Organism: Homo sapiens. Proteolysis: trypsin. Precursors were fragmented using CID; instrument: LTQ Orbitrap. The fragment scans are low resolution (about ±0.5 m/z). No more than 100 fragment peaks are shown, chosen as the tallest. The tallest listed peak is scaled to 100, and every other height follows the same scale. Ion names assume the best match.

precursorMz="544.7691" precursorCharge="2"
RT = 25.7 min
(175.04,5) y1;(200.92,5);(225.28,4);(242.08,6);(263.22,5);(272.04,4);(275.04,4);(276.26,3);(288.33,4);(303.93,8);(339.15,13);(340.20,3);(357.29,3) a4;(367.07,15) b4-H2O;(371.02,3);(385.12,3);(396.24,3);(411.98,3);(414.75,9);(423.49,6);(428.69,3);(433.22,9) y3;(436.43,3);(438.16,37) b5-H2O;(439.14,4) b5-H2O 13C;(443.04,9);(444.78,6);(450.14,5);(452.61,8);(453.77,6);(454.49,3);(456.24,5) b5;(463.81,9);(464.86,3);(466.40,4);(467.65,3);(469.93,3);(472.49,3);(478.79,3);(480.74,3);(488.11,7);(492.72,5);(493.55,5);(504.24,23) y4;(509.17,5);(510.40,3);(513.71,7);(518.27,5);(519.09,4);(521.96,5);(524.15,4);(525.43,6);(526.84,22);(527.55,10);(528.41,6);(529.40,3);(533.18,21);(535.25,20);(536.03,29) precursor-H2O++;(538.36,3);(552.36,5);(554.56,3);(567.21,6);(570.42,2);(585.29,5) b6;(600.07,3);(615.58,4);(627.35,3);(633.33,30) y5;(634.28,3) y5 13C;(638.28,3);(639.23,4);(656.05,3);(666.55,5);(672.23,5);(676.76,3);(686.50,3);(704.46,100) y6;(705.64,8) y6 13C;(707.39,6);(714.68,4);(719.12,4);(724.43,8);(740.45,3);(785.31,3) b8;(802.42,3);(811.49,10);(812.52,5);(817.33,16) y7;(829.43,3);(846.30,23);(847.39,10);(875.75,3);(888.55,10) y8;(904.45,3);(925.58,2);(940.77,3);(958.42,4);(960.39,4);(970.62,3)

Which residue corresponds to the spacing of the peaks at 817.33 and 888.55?
It works out to 71.22, which fits alanine (A) (residue mass 71.04).

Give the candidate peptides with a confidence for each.
EAAIAEAEER
Match probability: 99%

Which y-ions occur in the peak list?
y1, y3, y4, y5, y6, y7 and y8.

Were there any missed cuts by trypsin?
Count: 0.

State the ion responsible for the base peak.
The peak at m/z 704.46 is y6: the last 6 residues (AEAEER), charge 1+.